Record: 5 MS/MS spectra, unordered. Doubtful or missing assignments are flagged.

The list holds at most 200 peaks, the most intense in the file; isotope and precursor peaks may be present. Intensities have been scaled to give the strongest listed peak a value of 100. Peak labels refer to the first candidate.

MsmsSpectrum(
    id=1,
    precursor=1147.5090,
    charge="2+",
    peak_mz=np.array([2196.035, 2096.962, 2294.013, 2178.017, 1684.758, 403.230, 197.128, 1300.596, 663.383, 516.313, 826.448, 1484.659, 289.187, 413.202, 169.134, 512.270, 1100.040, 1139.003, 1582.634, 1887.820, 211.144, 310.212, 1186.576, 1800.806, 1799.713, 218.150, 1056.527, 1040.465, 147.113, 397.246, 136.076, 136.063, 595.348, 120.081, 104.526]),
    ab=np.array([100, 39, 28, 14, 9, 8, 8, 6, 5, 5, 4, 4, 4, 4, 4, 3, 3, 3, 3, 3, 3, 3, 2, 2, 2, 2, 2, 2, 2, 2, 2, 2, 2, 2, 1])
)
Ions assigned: y(1) 147.11; y(2) 218.15; y(3) 289.19; y(4) 403.23; y(5) 516.31; y(6) 663.38; y(7) 826.45; y(9) 1056.53; y(11) 1300.60; y(13) 1582.63; b(2) 197.13; b(3) 310.21; b(4) 397.25; b(5) 512.27; y(13)-H3PO4 1484.66; y(15)-H3PO4 1684.76; y(19)-H3PO4 2096.96; a(2) 169.13; prec-NH3²⁺ 1139.00; prec 2294.01; internal-PL 211.14; internal-PLSD 413.20; immonium F 120.08; immonium Y 136.08
Match: VPLSDSLS(+79.97)DDETEYFLNAAK (very likely)

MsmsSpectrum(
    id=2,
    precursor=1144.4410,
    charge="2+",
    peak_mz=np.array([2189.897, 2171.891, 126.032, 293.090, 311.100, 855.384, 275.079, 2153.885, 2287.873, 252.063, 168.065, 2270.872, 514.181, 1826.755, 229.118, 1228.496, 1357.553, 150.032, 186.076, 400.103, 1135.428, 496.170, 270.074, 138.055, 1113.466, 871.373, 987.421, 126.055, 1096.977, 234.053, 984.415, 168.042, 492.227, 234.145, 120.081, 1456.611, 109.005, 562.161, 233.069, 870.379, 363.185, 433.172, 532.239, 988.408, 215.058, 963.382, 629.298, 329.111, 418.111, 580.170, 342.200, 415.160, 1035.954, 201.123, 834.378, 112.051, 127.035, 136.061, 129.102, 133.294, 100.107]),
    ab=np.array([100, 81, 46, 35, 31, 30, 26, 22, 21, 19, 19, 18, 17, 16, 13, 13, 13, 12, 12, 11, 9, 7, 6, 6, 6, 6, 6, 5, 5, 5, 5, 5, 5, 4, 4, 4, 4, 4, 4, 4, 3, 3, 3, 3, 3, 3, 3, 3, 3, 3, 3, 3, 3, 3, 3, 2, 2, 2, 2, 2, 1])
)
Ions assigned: y(2) 234.15; y(3) 363.19; y(4) 492.23; y(5) 629.30; y(7) 855.38; y(8) 984.42; y(9) 1113.47; y(10) 1228.50; y(11) 1357.55; y(12) 1456.61; y(1)-H2O 129.10; y(15)-H3PO4²⁺ 870.38; y(16)-H3PO4 1826.76; y(17)-H3PO4²⁺ 987.42; b(4)-H2O 433.17; b(5)-H2O 532.24; prec-H2O²⁺ 1135.43; prec 2287.87; immonium F 120.08
Match: ESFSVS(+79.97)DVEDEEPEHEESK (likely) or ESFS(+79.97)VSDVEDEEPEHEESK (long shot)
Too few site-determining ions to place the modification firmly.

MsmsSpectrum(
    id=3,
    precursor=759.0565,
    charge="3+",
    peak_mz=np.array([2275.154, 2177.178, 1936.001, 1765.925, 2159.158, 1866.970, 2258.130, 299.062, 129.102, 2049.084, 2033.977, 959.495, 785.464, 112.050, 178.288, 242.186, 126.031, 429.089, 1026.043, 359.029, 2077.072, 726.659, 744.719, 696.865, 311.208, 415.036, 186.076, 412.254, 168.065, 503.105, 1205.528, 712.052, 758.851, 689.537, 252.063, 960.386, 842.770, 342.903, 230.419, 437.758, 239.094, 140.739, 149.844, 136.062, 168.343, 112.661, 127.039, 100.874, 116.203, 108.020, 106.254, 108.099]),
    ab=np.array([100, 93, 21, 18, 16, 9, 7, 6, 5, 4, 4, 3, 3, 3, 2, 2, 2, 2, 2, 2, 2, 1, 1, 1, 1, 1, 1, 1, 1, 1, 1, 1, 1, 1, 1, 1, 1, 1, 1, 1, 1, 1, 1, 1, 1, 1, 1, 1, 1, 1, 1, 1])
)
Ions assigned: y(7) 785.46; y(16) 1765.93; y(18) 2033.98; b(2) 242.19; y(18)-H3PO4 1936.00; y(19)-H3PO4 2049.08; b(3)-H2O 311.21; b(4)-H3PO4 412.25; b(13)-H3PO4²⁺ 696.87; prec 2275.15
Match: KIST(+79.97)PSNNTRPVDAAQVQLR (long shot) or KIS(+79.97)TPSNNTRPVDAAQVQLR (long shot)
Too few site-determining ions to place the modification firmly.

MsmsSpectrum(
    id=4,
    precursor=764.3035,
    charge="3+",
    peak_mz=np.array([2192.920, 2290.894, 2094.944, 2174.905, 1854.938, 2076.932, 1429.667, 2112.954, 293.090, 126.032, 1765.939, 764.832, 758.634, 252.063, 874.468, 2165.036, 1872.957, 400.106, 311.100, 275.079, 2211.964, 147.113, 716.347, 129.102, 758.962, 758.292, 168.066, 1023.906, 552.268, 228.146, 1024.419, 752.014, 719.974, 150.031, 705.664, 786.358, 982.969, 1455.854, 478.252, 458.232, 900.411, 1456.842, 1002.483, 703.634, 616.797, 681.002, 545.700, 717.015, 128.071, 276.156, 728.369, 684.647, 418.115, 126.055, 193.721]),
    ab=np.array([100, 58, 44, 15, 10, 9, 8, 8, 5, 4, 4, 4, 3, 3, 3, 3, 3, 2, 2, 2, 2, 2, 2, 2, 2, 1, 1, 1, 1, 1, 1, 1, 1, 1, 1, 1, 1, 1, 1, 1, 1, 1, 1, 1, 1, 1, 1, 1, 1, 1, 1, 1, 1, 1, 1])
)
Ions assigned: none
Match: unidentified

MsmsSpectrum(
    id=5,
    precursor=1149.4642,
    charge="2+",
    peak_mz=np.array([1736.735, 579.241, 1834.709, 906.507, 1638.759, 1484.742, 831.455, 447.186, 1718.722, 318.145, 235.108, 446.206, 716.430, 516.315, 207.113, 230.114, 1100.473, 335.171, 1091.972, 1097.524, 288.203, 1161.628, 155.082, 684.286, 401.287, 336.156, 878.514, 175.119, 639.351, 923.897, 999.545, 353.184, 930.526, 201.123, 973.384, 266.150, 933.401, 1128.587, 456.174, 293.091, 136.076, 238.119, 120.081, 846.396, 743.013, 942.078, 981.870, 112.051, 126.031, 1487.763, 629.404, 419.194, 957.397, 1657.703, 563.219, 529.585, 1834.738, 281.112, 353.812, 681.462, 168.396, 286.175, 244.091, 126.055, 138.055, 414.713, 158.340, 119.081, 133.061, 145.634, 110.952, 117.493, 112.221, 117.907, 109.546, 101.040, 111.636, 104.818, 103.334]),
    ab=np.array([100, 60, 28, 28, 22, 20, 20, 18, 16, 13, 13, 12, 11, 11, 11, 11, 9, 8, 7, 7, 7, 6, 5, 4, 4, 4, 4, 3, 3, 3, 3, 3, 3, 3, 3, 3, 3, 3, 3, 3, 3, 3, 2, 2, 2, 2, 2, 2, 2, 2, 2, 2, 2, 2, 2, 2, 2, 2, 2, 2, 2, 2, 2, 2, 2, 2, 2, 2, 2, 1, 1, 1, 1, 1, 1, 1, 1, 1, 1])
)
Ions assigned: y(1) 175.12; y(2) 288.20; y(3) 401.29; y(4) 516.32; y(5) 629.40; y(6) 716.43; y(7) 831.46; y(8) 930.53; y(9) 1097.52; y(15) 1834.71; b(2) 235.11; b(3) 336.16; y(9)-H3PO4 999.55; y(10)-H3PO4 1128.59; y(15)-H3PO4 1736.74; y(16)-NH3²⁺ 973.38; b(3)-H2O 318.15; b(4)-H2O 446.21; b(4)-NH3 447.19; a(2) 207.11; prec-H3PO4²⁺ 1100.47; internal-SL 201.12; internal-TQ 230.11; internal-NE 244.09; immonium F 120.08
Match: SFTQPDS(+79.97)DNES(+79.97)VDSLDILR (near certain)

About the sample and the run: The sample under study is from Exaiptasia diaphana. The proteins had been digested by trypsin. Fragment peaks have been charge-reduced to 1+ wherever their charge could be determined.